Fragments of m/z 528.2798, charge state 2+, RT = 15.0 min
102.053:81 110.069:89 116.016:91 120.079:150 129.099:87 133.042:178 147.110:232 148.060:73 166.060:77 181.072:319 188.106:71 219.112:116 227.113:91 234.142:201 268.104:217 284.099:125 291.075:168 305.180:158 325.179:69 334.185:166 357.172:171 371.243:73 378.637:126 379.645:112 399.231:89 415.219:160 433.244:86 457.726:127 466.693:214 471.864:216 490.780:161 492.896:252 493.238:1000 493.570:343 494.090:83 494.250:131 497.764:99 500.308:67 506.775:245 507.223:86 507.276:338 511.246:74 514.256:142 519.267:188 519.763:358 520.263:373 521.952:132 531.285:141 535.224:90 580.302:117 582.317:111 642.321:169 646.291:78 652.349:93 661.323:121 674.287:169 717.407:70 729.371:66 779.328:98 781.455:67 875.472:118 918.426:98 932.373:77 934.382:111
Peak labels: -
Proposed peptide: no peptide assigned
Precursor neutral mass: 1054.545 Da

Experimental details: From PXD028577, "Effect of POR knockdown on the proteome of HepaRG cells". Source organism: Homo sapiens. Sample conditions: strain: HepaRG; material: differentiated HepaRG cells. The enzyme used for digestion was trypsin. Recorded on 6550 iFunnel Q-TOF LC/MS.